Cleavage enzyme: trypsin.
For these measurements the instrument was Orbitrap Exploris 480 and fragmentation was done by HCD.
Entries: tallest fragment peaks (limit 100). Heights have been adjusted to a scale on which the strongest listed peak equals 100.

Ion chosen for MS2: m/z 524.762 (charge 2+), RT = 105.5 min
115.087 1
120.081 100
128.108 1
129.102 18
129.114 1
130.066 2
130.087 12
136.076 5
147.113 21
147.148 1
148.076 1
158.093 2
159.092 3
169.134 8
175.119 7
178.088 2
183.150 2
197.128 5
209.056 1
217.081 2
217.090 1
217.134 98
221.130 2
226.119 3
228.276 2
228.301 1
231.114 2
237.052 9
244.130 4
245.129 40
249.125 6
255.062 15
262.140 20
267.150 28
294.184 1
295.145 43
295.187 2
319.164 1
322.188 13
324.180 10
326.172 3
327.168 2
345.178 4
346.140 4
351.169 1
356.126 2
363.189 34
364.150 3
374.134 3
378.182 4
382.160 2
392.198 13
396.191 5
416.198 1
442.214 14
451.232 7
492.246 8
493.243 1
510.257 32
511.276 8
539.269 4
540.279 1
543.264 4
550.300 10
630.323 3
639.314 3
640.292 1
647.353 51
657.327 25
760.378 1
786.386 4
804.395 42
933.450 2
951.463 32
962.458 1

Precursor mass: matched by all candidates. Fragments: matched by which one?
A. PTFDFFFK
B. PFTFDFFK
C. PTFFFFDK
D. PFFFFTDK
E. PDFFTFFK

Option D.

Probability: 0.99
Fragment assignments: 120.081 is imm. F, 129.102 is y_1-H2O, 130.087 is y_1-NH3, 147.113 is y_1, 217.081 is TD internal, 217.134 is a_2, 221.130 is FT-CO internal, 231.114 is FT-H2O internal, 244.130 is y_2-H2O, 245.129 is b_2, 249.125 is FT internal, 262.140 is y_2, 267.150 is FF-CO internal, 295.145 is FF internal, 345.178 is y_3-H2O, 346.140 is FTD-H2O internal, 363.189 is y_3, 364.150 is FTD internal, 378.182 is FFT-H2O internal, 392.198 is b_3, 396.191 is FFT internal, 442.214 is FFF internal, 492.246 is y_4-H2O, 510.257 is y_4, 539.269 is b_4, 543.264 is FFFT internal, 639.314 is y_5-H2O, 657.327 is y_5, 786.386 is y_6-H2O, 804.395 is y_6, 933.450 is y_7-H2O, 951.463 is y_7